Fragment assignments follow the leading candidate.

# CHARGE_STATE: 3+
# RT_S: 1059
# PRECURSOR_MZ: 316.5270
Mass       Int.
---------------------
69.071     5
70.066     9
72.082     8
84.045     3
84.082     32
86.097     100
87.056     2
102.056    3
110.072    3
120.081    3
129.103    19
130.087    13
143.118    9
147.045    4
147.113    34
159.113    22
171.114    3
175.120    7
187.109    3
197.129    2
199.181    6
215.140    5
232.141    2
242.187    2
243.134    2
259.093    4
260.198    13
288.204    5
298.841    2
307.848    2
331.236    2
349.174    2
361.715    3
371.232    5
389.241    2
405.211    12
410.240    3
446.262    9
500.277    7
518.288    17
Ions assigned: 147.113 y1 +K | 260.198 y2 +L | 389.241 y3 +E | 361.715 y6++ +PHV | 410.240 y7++ +P | 129.103 y1-H2O | 130.087 y1-NH3 | 242.187 y2-H2O | 371.232 y3-H2O | 215.140 int. EL-CO | 243.134 int. EL | 70.066 imm(P) | 72.082 imm(V) | 84.045 imm(E-H2O) | 84.082 imm(K-NH3) | 86.097 imm(L/I) | 102.056 imm(E) | 110.072 imm(H)
Candidate: KPPHVELK
Confidence: 0.99
Elemental formula: C44H74N12O11; Calculated monoisotopic mass: 946.5600 Da; Error: -0.9 ppm; Cleavages seen: 5 of 7; Observed mass: 946.559 Da; Order taken from the database: P3-V5

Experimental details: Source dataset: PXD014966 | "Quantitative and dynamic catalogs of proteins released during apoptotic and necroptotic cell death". The sample derives from Homo sapiens. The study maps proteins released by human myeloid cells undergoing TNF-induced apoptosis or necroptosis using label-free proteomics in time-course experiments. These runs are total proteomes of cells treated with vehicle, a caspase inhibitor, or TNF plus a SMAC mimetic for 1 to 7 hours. Sample details: time: 7 h; method: label-free. The digestion used trypsin. The fragmentation method was HCD.